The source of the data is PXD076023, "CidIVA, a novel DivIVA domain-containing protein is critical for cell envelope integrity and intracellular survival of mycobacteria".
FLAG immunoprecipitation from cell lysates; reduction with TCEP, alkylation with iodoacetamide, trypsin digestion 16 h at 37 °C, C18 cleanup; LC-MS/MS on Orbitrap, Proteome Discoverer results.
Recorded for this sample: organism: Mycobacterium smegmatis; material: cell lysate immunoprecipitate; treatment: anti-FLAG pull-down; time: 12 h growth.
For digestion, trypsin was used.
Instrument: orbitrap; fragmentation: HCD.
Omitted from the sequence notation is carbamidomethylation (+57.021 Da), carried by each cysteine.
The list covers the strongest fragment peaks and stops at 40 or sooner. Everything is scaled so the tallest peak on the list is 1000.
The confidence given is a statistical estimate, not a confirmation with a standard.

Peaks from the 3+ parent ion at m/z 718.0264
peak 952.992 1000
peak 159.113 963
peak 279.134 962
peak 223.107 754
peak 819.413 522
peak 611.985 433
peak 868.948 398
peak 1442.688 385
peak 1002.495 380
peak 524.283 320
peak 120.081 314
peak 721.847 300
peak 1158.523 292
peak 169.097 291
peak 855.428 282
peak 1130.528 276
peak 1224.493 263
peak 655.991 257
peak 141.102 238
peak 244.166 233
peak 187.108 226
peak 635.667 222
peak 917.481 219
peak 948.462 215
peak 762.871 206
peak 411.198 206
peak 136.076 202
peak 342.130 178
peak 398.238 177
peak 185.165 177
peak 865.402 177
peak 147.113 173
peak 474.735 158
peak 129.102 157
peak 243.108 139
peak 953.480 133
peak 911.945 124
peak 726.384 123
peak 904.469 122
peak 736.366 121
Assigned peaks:
120.081 F immonium
129.102 y1-H2O
147.113 y1
159.113 y3++
169.097 b2-H2O
187.108 b2
342.130 internal-PDE
411.198 internal-PANQ
524.283 y5-NH3
655.991 y18+++
721.847 y13++
726.384 y7
855.428 y8
1002.495 y9
1442.688 y13
Putative peptide: SVPANQLPDEVFENAHSGIK
ID confidence: highly likely, 90%
Mass error: -1.1 ppm; Matched intensity: 37%; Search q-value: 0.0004; Peptide ends: one end was not made by the enzyme; Stretches of unproven order: S1-V2, P3-L7, P8-V11, N14-S17, G18-I19